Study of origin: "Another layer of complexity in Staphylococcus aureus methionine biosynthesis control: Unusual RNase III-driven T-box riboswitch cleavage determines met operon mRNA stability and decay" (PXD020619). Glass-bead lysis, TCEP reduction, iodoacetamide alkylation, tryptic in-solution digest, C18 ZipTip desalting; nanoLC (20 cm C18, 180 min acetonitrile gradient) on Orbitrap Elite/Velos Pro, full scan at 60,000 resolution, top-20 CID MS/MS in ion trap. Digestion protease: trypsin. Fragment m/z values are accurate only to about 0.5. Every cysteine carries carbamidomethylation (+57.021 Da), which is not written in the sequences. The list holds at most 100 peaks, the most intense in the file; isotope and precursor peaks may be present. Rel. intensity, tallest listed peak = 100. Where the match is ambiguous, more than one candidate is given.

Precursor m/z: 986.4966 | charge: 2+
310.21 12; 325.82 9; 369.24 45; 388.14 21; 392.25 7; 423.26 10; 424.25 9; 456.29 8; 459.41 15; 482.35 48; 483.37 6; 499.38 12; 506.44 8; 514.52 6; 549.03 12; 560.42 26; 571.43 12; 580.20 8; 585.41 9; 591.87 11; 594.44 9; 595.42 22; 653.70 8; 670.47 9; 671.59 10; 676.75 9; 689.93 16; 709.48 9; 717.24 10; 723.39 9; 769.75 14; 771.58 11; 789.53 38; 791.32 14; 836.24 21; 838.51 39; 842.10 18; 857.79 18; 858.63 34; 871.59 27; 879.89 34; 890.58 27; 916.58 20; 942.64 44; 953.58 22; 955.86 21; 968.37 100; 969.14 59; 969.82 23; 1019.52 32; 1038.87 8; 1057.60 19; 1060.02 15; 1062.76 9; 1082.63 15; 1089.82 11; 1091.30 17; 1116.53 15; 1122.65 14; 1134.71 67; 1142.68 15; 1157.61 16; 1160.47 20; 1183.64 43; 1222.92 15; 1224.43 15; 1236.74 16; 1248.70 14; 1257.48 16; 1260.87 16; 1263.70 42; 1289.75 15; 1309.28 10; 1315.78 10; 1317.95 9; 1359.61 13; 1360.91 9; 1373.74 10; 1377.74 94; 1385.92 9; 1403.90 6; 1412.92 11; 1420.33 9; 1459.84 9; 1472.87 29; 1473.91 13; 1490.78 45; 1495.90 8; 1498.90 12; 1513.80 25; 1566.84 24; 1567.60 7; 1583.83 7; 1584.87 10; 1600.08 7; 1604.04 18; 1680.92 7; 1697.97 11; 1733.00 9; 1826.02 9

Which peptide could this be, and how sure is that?
[Delta:H(2)C(2)]-NVEILNEDETTQTALQK
Estimated confidence: 90%

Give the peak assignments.
m/z 369.24: b3
m/z 459.41: y4
m/z 482.35: b4
m/z 483.37: b4 iso1
m/z 560.42: y5
m/z 595.42: b5
m/z 670.47: y6-H2O
m/z 709.48: b6
m/z 789.53: y7
m/z 838.51: b7
m/z 890.58: y8
m/z 916.58: y16++
m/z 953.58: b8
m/z 1019.52: y9
m/z 1082.63: b9
m/z 1134.71: y10
m/z 1183.64: b10
m/z 1263.70: y11
m/z 1377.74: y12
m/z 1490.78: y13
m/z 1495.90: b13-H2O
m/z 1513.80: b13
m/z 1566.84: b14-H2O
m/z 1584.87: b14
m/z 1604.04: y14
m/z 1680.92: b15-NH3
m/z 1697.97: b15
m/z 1733.00: y15
m/z 1826.02: b16

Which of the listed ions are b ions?
b3, b4, b5, b6, b7, b8, b9, b10, b13, b14, b15 and b16.